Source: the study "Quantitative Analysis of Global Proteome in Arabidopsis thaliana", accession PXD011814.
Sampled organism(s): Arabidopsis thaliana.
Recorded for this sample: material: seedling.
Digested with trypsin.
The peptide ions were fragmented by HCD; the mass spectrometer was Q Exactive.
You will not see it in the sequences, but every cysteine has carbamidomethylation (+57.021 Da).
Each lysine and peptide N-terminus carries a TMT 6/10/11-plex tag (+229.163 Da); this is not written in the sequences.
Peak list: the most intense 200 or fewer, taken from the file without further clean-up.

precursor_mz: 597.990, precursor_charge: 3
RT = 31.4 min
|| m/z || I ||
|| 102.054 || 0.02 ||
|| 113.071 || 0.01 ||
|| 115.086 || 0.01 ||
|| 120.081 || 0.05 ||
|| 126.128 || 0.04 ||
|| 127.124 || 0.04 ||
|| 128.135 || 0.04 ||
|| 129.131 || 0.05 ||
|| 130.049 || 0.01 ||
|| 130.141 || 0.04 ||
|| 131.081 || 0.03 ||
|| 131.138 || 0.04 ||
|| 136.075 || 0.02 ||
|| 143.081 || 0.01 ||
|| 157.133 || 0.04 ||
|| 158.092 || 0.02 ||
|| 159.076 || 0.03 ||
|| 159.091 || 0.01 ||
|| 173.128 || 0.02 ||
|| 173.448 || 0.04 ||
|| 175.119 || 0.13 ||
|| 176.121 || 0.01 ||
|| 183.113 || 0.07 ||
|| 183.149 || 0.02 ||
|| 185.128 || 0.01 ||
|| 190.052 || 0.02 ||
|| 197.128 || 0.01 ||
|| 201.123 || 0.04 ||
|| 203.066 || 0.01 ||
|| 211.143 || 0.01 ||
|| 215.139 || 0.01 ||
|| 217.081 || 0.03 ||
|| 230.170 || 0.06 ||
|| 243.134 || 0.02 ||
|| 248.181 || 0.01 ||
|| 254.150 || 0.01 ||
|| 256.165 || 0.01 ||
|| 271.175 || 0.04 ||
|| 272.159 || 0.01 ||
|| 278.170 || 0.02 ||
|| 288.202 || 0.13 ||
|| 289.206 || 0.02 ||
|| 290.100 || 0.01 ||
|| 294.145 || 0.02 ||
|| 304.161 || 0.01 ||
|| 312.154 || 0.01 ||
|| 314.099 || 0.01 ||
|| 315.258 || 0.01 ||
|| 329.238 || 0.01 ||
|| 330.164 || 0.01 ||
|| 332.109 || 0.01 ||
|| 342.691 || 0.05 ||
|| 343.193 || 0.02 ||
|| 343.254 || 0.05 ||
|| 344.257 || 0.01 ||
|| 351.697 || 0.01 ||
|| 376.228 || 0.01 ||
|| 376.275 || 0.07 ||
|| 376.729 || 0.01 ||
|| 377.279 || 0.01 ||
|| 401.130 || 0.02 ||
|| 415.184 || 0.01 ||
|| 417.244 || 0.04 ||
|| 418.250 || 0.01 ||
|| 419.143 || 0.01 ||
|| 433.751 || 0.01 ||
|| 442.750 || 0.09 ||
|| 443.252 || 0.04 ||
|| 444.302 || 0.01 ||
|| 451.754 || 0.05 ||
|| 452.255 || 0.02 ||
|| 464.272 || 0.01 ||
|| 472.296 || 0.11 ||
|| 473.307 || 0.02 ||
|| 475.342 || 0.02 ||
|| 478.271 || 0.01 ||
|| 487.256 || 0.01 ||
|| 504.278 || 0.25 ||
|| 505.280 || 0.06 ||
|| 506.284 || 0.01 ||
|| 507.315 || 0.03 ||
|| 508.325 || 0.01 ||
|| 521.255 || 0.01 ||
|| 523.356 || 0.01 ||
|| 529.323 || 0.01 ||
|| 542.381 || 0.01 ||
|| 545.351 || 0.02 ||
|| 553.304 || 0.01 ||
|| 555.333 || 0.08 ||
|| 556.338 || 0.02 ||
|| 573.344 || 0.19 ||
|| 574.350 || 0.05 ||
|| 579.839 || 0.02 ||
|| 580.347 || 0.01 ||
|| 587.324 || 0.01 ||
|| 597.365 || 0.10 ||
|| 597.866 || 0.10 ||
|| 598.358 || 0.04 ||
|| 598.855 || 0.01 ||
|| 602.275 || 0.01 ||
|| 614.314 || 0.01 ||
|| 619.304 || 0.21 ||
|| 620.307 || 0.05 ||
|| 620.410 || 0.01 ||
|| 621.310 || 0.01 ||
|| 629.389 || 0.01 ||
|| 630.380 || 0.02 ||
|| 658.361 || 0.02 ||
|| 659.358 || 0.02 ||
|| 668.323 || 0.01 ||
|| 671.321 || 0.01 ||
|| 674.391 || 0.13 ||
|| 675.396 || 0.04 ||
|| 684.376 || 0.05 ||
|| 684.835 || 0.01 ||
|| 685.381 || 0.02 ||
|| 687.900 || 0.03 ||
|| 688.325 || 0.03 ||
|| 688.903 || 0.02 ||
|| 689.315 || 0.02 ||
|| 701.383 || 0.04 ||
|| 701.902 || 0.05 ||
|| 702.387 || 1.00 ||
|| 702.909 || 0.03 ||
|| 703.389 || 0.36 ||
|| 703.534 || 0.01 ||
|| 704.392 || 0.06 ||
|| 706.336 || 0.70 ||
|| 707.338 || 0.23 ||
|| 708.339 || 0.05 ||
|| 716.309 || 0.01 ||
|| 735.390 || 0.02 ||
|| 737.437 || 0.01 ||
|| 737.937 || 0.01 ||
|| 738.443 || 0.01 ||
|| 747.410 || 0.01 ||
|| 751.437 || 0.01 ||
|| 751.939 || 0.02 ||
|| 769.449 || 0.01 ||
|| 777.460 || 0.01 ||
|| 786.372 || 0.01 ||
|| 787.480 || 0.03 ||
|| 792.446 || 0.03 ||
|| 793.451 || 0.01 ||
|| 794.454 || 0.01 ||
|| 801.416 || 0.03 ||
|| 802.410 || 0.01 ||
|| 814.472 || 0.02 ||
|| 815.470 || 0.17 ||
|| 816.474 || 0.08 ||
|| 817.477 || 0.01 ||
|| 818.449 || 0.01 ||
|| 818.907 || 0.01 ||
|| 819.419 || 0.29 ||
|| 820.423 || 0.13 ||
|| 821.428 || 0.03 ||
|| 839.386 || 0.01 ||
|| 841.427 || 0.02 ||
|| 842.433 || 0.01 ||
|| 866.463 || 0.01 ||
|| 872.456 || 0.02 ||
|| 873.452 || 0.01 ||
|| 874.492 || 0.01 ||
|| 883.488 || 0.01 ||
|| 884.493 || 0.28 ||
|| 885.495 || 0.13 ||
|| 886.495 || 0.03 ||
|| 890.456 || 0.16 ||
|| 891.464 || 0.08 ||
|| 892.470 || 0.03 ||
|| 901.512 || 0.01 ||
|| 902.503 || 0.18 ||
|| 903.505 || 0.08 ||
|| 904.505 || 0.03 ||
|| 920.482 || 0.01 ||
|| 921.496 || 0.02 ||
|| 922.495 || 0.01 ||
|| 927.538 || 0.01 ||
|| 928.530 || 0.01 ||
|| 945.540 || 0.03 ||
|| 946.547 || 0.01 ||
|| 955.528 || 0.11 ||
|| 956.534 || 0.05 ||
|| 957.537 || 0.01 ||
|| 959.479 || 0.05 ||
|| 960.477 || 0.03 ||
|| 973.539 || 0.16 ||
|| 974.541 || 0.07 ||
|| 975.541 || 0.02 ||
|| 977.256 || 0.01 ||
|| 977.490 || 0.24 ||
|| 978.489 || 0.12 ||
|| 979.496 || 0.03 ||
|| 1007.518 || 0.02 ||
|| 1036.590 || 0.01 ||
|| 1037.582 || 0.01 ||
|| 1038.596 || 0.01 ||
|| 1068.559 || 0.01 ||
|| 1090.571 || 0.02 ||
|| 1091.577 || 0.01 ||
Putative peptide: LETEISALSDSELR
Reliability: 99%
PTMs: only the fixed ones | Calculated monoisotopic mass: 1790.9465 Da | Bonds covered: 13 of 13 | Measured neutral mass: 1790.948 Da | Order not fixed by the main ion series: none
Peak assignments: [(702.39, "b_4"), (706.34, "y_6"), (703.39, "b_4 13C"), (819.42, "y_7"), (884.49, "b_6-H2O"), (504.28, "y_4"), (977.49, "y_9"), (707.34, "y_6 13C"), (619.30, "y_5"), (573.34, "b_3"), (902.50, "b_6"), (815.47, "b_5"), (973.54, "b_7"), (890.46, "y_8"), (288.20, "y_2"), (885.50, "b_6-H2O 13C"), (674.39, "a_4"), (820.42, "y_7 13C"), (175.12, "y_1"), (978.49, "y_9 13C"), (472.30, "b_2"), (955.53, "b_7-H2O"), (555.33, "b_3-H2O"), (891.46, "y_8 13C"), (816.47, "b_5 13C"), (903.51, "b_6 13C"), (974.54, "b_7 13C"), (183.11, "int IS-H2O"), (505.28, "y_4 13C"), (704.39, "b_4 13C2"), (230.17, "intact tag"), (129.13, "tag reporter"), (620.31, "y_5 13C"), (684.38, "b_4-H2O"), (574.35, "b_3 13C"), (956.53, "b_7-H2O 13C"), (959.48, "y_9-H2O"), (708.34, "y_6 13C2"), (343.25, "b_1"), (157.13, "int AL-CO"), (131.14, "tag reporter"), (201.12, "int IS"), (130.14, "tag reporter"), (271.18, "y_2-NH3"), (675.40, "a_4 13C"), (128.14, "tag reporter"), (127.12, "tag reporter"), (417.24, "y_3"), (126.13, "tag reporter"), (801.42, "y_7-H2O"), (131.08, "int SA-CO"), (979.50, "y_9 13C2"), (159.08, "int SA"), (787.48, "a_5"), (892.47, "y_8 13C2"), (688.33, "y_6-H2O"), (821.43, "y_7 13C2"), (904.51, "b_6 13C2"), (886.50, "b_6-H2O 13C2"), (945.54, "a_7"), (217.08, "int SE"), (960.48, "y_9-H2O 13C"), (289.21, "y_2 13C"), (689.32, "y_6-NH3"), (556.34, "b_3-H2O 13C"), (158.09, "y_1-NH3"), (545.35, "a_3"), (975.54, "b_7 13C2"), (173.13, "int IS-CO"), (685.38, "b_4-H2O 13C"), (102.05, "imm E"), (1090.57, "y_10"), (243.13, "int EI"), (419.14, "int SDSE"), (444.30, "a_2"), (1091.58, "y_10 13C"), (272.16, "int ISA"), (957.54, "b_7-H2O 13C2"), (817.48, "b_5 13C2"), (254.15, "int ISA-H2O"), (315.26, "a_1"), (290.10, "int SDS"), (418.25, "y_3 13C"), (332.11, "int DSE"), (602.28, "y_5-NH3"), (203.07, "int SD"), (946.55, "a_7 13C"), (185.13, "int AL"), (215.14, "int EI-CO"), (621.31, "y_5 13C2"), (314.10, "int DSE-H2O"), (312.15, "int EIS-H2O"), (330.16, "int EIS"), (176.12, "y_1 13C"), (344.26, "b_1 13C"), (506.28, "y_4 13C2")]